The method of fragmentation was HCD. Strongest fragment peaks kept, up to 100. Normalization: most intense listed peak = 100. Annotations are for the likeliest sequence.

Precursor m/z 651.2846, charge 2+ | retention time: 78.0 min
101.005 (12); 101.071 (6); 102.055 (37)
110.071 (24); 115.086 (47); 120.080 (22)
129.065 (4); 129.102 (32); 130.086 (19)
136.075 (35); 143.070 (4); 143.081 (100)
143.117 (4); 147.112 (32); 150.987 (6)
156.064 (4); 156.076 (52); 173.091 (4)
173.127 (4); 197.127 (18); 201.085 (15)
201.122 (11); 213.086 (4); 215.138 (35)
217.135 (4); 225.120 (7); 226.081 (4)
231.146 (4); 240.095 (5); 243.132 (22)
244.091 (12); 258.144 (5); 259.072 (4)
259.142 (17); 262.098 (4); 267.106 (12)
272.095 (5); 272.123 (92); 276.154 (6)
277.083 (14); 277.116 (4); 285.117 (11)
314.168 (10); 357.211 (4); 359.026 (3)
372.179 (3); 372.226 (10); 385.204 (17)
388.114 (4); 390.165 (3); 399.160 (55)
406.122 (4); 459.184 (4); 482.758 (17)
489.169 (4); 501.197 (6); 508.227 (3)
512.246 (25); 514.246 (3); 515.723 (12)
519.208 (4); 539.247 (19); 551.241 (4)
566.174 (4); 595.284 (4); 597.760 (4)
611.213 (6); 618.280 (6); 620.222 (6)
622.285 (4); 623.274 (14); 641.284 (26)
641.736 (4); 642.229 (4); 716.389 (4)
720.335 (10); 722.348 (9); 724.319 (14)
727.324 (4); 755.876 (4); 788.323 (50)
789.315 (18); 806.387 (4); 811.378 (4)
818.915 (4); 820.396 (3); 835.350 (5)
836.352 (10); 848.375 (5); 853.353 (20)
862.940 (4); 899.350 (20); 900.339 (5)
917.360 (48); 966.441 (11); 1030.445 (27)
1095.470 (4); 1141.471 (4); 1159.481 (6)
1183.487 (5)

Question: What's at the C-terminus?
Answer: Histidine (H)

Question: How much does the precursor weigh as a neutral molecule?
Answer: It is 1300.555 Da, since (m/z − 1.00728) × 2 gives that value.

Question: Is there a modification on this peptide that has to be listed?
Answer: Yes. The peptide carries the following: oxidation on M6.

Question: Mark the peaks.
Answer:
156.08	y1 +H
285.12	y2 +E
399.16	y3 +N
512.25	y4 +L
641.28	y5 +E
788.32	y6 +M[+15.9949]
917.36	y7 +E
459.18	y7++
1030.45	y8 +L
515.72	y8++
1159.48	y9 +E
143.08	b2 +AA
272.12	b3 +E
385.20	b4 +L
514.25	b5 +E
267.11	y2-H2O
623.27	y5-H2O
724.32	y6-CH4SO
899.35	y7-H2O
900.34	y7-NH3
966.44	y8-CH4SO
1141.47	y9-H2O
115.09	a2
357.21	a4
173.09	AE-CO internal
201.09	AE internal
215.14	EL-CO internal
225.12	EL-H2O internal
226.08	NE-H2O internal
243.13	EL internal
244.09	NE internal
259.07	EM[+15.9949]-H2O internal
277.08	EM[+15.9949] internal
314.17	AEL internal
388.11	EM[+15.9949]E-H2O internal
390.17	LEM[+15.9949] internal
406.12	EM[+15.9949]E internal
519.21	ELEM[+15.9949] internal
102.06	immonium E
110.07	immonium H

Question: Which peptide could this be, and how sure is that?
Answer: AAELEM[+15.9949]ELNEH
Chance of being right: 99%

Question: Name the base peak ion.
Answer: What appears at m/z 143.081 is b2, namely the first 2 residues (AA), charge 1+.

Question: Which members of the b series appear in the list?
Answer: b2, b3, b4 and b5.

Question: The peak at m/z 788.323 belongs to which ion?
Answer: The signal at m/z 788.323 is annotated y6: the last 6 residues (MELNEH), charge 1+.

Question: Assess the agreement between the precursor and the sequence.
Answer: Theoretical m/z = 651.2875, thus error = -4.5 ppm.